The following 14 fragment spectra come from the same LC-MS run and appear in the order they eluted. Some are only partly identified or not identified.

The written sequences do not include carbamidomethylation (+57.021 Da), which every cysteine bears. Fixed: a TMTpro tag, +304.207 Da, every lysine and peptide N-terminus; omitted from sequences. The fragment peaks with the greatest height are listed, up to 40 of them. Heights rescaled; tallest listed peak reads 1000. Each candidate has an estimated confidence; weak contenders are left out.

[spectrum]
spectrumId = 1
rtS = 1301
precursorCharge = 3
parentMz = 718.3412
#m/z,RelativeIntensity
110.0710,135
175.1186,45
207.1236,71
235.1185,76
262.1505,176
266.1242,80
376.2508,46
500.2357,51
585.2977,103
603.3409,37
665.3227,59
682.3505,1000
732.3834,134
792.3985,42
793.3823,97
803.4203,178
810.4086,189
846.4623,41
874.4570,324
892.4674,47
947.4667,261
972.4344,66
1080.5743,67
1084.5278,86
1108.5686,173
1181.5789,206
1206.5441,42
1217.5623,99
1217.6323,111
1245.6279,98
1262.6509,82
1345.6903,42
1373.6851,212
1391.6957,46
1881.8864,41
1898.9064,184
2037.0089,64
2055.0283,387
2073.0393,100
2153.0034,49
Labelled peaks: 110.0710 H immonium, 175.1186 y1, 207.1236 int PH-CO, 235.1185 int PH, 262.1505 y2, 266.1242 int HQ, 376.2508 b1, 500.2357 int PHHQ, 585.2977 y5, 603.3409 b4-H3PO4, 665.3227 y6-NH3, 682.3505 y6, 732.3834 b5-H3PO4, 792.3985 y7-H2O, 793.3823 y7-NH3, 803.4203 b6-H3PO4, 810.4086 y7, 874.4570 b7-H3PO4, 947.4667 y8, 972.4344 b7, 1084.5278 y9, 1108.5686 b9-H3PO4, 1181.5789 y10, 1206.5441 b9, 1245.6279 b10-H3PO4, 1373.6851 b11-H3PO4, 2153.0034 precursor
Hits:
1. AASS[Phospho]EAAPHHQPPPESR - 55%
2. AAS[Phospho]SEAAPHHQPPPESR - 45%
The fragments leave the site open.

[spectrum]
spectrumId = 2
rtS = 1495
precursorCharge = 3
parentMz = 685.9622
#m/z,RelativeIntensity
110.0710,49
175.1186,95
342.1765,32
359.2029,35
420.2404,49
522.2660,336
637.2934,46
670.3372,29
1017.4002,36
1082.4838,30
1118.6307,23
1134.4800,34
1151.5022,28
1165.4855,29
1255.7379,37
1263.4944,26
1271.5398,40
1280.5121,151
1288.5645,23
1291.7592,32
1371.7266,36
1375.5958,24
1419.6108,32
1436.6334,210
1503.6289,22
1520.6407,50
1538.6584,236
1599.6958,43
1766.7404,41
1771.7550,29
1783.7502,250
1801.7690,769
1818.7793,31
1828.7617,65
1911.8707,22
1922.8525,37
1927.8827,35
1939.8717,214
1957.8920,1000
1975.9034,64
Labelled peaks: 110.0710 H immonium, 175.1186 y1, 342.1765 y3-NH3, 359.2029 y3, 420.2404 b1, 522.2660 y4, 637.2934 y5, 670.3372 b3, 1082.4838 y9, 1151.5022 y10-H3PO4, 1288.5645 y11-H3PO4, 1375.5958 y12-H3PO4, 1436.6334 b10-H3PO4, 1538.6584 y13-H3PO4, 1599.6958 b11-H3PO4
Hits:
1. DYSHS[Phospho]SSRDDYPSR - 90%

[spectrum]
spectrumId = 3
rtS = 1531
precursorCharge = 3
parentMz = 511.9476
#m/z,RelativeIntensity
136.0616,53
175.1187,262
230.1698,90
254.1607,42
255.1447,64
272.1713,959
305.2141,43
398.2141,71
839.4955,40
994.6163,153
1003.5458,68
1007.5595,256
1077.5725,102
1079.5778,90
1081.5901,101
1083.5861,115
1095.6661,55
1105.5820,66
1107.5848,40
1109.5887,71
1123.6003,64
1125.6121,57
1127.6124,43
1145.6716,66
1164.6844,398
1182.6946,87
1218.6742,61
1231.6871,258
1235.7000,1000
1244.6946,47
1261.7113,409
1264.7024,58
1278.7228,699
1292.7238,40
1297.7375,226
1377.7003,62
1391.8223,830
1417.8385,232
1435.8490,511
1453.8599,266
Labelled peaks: 175.1187 y1, 254.1607 y2-H2O, 255.1447 y2-NH3, 272.1713 y2, 305.2141 tag ion, 994.6163 b3, 1095.6661 b4, 1164.6844 b5-H3PO4
Hits:
1. QKETS[Phospho]PR - 98%

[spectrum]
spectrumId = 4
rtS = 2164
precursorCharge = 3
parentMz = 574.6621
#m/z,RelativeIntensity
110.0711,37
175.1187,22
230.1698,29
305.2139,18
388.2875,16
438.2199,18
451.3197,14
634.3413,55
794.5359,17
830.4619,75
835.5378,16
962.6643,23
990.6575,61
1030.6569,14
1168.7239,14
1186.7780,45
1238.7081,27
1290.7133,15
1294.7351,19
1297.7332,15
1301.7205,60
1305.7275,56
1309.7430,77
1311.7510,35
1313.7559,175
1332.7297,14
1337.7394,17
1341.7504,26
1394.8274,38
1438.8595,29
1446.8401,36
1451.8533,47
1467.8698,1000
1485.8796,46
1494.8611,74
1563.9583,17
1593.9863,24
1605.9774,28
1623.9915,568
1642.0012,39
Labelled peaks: 110.0711 H immonium, 175.1187 y1, 305.2139 tag ion, 438.2199 y4-H3PO4, 634.3413 y6-H3PO4, 794.5359 b2, 830.4619 y8-H3PO4, 962.6643 a4, 990.6575 b4, 1186.7780 b6
Hits:
1. GKPVPVHGS[Phospho]R - 90%

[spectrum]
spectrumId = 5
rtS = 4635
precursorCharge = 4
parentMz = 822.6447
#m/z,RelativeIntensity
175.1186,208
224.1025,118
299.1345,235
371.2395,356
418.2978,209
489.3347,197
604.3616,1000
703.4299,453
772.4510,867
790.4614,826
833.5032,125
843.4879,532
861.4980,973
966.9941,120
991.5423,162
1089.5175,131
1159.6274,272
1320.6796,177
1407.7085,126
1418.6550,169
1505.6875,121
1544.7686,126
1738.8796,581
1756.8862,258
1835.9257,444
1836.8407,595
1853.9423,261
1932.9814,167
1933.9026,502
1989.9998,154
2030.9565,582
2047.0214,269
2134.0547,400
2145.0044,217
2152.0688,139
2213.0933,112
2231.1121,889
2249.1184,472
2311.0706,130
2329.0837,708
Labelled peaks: 175.1186 y1, 299.1345 int PSGG, 371.2395 y3, 418.2978 b1, 489.3347 b2, 604.3616 b3, 703.4299 b4, 772.4510 b5-H2O, 790.4614 b5, 833.5032 a6, 843.4879 b6-H2O, 861.4980 b6, 991.5423 y10-H3PO4, 1089.5175 y10, 1159.6274 b10, 1418.6550 y13-H3PO4, 1505.6875 y14-H3PO4, 1836.8407 y17-H3PO4, 1933.9026 y18-H3PO4, 2030.9565 y19-H3PO4, 2145.0044 y21-H3PO4, 2329.0837 y23-H3PO4
Hits:
1. LADVSAPSGGPPPPHSPYS[Phospho]GPPSRGS[Phospho]PVR - 50%
2. LADVSAPSGGPPPPHSPYS[Phospho]GPPS[Phospho]RGSPVR - 15%
3. LADVSAPSGGPPPPHS[Phospho]PYSGPPSRGS[Phospho]PVR - 15%
4. LADVSAPSGGPPPPHS[Phospho]PYSGPPS[Phospho]RGSPVR - 5%
The fragments leave the site open.

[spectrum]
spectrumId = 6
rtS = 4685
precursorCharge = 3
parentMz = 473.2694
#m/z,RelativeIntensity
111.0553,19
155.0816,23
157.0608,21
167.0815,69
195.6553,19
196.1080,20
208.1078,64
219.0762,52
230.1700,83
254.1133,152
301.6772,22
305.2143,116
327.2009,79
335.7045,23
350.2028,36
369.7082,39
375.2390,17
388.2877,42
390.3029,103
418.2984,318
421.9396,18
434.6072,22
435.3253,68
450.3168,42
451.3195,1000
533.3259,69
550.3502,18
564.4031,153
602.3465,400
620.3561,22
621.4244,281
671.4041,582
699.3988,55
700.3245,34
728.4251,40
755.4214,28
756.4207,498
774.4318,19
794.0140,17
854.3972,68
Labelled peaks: 155.0816 int PG, 305.2143 tag ion, 390.3029 a1, 418.2984 b1, 451.3195 y1, 533.3259 b2, 564.4031 y2, 602.3465 b3-H3PO4, 621.4244 y3, 699.3988 b4-H3PO4, 700.3245 b3, 756.4207 b5-H3PO4, 854.3972 b5
Hits:
1. IDS[Phospho]PGLK - 99%

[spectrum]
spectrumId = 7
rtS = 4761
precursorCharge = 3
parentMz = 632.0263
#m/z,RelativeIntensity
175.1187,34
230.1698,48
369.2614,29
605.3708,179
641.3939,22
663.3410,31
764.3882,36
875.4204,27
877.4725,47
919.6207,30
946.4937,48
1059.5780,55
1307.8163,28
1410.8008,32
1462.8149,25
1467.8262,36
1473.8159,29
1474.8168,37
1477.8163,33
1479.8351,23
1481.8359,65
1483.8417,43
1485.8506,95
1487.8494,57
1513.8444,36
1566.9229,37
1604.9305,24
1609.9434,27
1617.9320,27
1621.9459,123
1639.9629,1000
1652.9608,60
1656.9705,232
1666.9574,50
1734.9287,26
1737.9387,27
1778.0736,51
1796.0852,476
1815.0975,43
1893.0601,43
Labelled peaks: 175.1187 y1, 369.2614 b1++, 663.3410 y6, 764.3882 y7, 877.4725 y8, 919.6207 b3-H3PO4, 946.4937 y9-H3PO4, 1059.5780 y10-H3PO4, 1307.8163 b7-H3PO4
Hits:
1. KLS[Phospho]LTSSLNSR - 90%

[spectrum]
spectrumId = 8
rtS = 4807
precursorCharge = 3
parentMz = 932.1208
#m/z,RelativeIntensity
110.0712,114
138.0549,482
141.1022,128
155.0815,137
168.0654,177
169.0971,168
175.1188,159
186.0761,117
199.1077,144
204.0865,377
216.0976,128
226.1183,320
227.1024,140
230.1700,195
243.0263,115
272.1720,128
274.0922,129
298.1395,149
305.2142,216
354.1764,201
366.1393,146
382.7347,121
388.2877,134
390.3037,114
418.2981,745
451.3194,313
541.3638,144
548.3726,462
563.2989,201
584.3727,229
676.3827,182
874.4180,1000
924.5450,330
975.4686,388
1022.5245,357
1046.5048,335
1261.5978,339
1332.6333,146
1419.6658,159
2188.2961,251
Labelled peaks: 141.1022 int AP-CO, 169.0971 int AP, 175.1188 y1, 199.1077 int PT, 216.0976 int QS, 226.1183 int PQ, 305.2142 tag ion, 354.1764 int PQQ, 390.3037 a1, 418.2981 b1, 584.3727 b3-H3PO4, 874.4180 y8, 924.5450 b7-H3PO4, 975.4686 y9, 1022.5245 b7, 1046.5048 y10, 1261.5978 y12, 1332.6333 y13, 1419.6658 y14
Hits:
1. LPS[Phospho]PTAAPQQSASQATPMTQGQGR - 85%

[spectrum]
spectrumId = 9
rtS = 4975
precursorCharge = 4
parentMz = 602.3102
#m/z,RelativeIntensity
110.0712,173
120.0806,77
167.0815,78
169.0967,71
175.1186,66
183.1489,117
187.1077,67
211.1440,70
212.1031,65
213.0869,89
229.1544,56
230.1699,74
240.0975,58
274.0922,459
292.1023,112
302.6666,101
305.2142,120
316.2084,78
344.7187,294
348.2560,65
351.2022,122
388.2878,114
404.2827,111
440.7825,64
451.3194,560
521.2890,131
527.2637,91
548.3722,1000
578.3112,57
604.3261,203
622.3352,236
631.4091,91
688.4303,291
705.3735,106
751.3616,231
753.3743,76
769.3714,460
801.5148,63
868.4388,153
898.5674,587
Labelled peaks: 183.1489 int PL-CO, 211.1440 int PL, 305.2142 tag ion, 316.2084 y3-H3PO4++, 344.7187 y4-H3PO4++, 451.3194 y1, 521.2890 b2, 548.3722 y2, 604.3261 b3-H2O, 622.3352 b3, 631.4091 y3-H3PO4, 688.4303 y4-H3PO4, 705.3735 b4-CH4SO, 751.3616 b4-H2O, 769.3714 b4, 801.5148 y5-H3PO4, 868.4388 b5, 898.5674 y6-H3PO4
Hits:
1. SETM[Oxidation]VNAQQTPLGT[Phospho]PK - 99%

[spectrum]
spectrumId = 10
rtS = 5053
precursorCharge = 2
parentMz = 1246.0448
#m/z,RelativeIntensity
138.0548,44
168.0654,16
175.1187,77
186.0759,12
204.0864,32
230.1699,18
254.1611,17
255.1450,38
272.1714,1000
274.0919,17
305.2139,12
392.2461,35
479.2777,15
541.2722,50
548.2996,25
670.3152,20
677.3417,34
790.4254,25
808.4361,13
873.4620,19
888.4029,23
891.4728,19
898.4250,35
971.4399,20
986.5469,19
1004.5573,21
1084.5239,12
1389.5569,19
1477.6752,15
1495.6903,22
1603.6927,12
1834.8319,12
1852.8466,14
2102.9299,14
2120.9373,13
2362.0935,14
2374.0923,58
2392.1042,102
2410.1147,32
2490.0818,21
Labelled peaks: 175.1187 y1, 254.1611 y2-H2O, 255.1450 y2-NH3, 272.1714 y2, 305.2139 tag ion, 392.2461 b1, 479.2777 b2, 541.2722 y5, 548.2996 b3-H3PO4, 670.3152 y6, 677.3417 b4-H3PO4, 790.4254 b5-H3PO4, 888.4029 b5, 891.4728 b6-H3PO4, 898.4250 y8, 971.4399 b6-H2O, 1004.5573 b7-H3PO4, 1084.5239 b7-H2O, 1389.5569 y12, 1495.6903 b11-H3PO4, 1603.6927 y14, 1852.8466 b14-H3PO4
Hits:
1. SSS[Phospho]EITLSECDVEEPGDPR - 95%

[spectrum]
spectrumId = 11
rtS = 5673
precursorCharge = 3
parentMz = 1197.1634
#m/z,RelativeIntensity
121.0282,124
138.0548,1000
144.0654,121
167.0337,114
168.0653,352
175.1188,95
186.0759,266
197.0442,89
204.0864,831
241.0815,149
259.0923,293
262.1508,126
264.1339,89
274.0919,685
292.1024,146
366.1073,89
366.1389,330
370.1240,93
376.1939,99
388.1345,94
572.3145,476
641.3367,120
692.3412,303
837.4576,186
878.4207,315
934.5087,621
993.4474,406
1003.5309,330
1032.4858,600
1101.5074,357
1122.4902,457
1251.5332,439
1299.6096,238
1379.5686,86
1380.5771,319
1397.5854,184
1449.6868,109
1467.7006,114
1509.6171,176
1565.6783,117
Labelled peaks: 175.1188 y1, 241.0815 int EE-H2O, 259.0923 int EE, 262.1508 y2, 366.1073 int PTS[Phospho], 370.1240 int EEE-H2O, 376.1939 y3, 388.1345 int EEE, 572.3145 y5, 641.3367 y6-H3PO4, 692.3412 b3, 837.4576 y8-H3PO4, 878.4207 b4, 934.5087 y9-H3PO4, 993.4474 b5, 1032.4858 y9, 1101.5074 y10-H3PO4, 1122.4902 b6, 1251.5332 b7, 1299.6096 y12-H3PO4, 1379.5686 y12-H2O, 1380.5771 b8, 1397.5854 y12, 1467.7006 y14-H3PO4, 1509.6171 b9, 1565.6783 y14
Hits:
1. EEEWDEEEEEEADAPAPTS[Phospho]PPVS[Phospho]PVNSR - 99%

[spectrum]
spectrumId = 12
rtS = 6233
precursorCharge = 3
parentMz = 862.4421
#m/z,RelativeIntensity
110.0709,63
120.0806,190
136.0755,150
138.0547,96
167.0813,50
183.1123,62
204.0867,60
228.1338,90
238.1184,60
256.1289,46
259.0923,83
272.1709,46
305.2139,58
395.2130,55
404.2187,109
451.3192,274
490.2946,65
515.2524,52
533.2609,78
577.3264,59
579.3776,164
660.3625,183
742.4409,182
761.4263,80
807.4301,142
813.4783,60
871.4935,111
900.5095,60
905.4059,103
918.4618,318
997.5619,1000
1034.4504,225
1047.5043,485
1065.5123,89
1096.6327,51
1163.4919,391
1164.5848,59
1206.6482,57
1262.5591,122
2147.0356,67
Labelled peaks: 120.0806 F immonium, 136.0755 Y immonium, 228.1338 int VQ, 238.1184 int PSA-H2O, 256.1289 int PSA, 259.0923 int EE, 305.2139 tag ion, 451.3192 y1, 490.2946 b2, 577.3264 b3, 579.3776 y2, 660.3625 b4-H3PO4, 742.4409 y3, 807.4301 b5-H3PO4, 813.4783 y4, 900.5095 y5, 905.4059 b5, 997.5619 y6, 1034.4504 b6, 1065.5123 b7-H3PO4, 1096.6327 y7, 1163.4919 b7, 1164.5848 b8-H3PO4, 1262.5591 b8
Hits:
1. NAST[Phospho]FEEVVQVPSAYQK - 90%
2. NAS[Phospho]TFEEVVQVPSAYQK - 5%
The fragments leave the site open.

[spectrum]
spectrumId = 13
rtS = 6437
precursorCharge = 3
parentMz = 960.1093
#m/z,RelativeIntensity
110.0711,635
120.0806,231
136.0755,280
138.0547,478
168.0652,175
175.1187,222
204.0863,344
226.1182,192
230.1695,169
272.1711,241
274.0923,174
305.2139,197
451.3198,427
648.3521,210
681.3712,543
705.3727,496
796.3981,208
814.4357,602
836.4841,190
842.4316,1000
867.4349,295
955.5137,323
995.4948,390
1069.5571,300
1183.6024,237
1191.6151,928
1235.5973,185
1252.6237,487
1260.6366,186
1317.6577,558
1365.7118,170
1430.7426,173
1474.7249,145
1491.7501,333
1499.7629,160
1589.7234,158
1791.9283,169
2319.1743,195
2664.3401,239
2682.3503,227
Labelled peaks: 110.0711 H immonium, 120.0806 F immonium, 136.0755 Y immonium, 175.1187 y1, 272.1711 y2, 305.2139 tag ion, 648.3521 b3, 681.3712 y5, 705.3727 b4, 796.3981 y6, 814.4357 a5, 842.4316 b5, 867.4349 y7, 955.5137 b6, 995.4948 y8, 1069.5571 b7, 1183.6024 b8, 1191.6151 y10, 1252.6237 b9-H3PO4, 1260.6366 y11-H3PO4, 1317.6577 y12-H3PO4, 1365.7118 b10-H3PO4, 1430.7426 y13-H3PO4, 1589.7234 b12-H3PO4
Hits:
1. LDDGHLNNS[Phospho]LGS[Phospho]PVQADVYFPR - 99%

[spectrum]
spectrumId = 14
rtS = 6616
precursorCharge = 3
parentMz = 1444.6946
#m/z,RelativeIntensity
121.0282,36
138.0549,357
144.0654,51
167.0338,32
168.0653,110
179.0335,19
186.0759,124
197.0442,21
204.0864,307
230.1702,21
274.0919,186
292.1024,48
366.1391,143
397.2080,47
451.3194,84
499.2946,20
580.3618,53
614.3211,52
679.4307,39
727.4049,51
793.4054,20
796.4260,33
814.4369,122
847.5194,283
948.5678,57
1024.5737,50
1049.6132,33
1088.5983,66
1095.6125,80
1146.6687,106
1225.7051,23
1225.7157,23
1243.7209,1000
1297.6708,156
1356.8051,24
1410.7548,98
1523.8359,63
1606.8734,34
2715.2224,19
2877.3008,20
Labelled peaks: 397.2080 int PPTT, 451.3194 y1, 499.2946 b2, 580.3618 y2, 614.3211 b3, 679.4307 y3, 727.4049 b4, 796.4260 b5-H2O, 814.4369 b5, 847.5194 y5, 948.5678 y6, 1024.5737 b7, 1049.6132 y7, 1095.6125 b8, 1146.6687 y8, 1225.7157 y9-H2O, 1243.7209 y9, 1297.6708 b10, 1356.8051 y10, 1410.7548 b11, 1523.8359 b12, 1606.8734 b13-H2O, 2715.2224 b24-H3PO4
Hits:
1. GHDLSPLASDILTNTSGS[Phospho]MDEGDDYLPPTTPAVEK - 30%
2. GHDLSPLASDILTNTS[Phospho]GSMDEGDDYLPPTTPAVEK - 30%
3. GHDLSPLASDILT[Phospho]NTSGSMDEGDDYLPPTTPAVEK - 20%
4. GHDLSPLASDILTNT[Phospho]SGSMDEGDDYLPPTTPAVEK - 15%
The fragments leave the site open.

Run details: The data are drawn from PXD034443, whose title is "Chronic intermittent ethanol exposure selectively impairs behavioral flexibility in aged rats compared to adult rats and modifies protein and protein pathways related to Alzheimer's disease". This one is from Rattus norvegicus. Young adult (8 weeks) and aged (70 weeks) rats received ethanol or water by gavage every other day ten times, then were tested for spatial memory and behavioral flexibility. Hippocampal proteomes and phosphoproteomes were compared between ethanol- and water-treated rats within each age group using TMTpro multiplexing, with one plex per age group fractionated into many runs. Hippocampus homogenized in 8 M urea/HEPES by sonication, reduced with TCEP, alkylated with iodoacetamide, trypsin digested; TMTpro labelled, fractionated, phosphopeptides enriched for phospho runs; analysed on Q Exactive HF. Experimental condition: material: hippocampus; time: young adult (8 weeks old at start); extract: phosphopeptide enrichment; tmt mix: ethanol gavage and water gavage rats; fraction: 3. The digesting enzyme was trypsin. Acquisition was done on Q Exactive HF.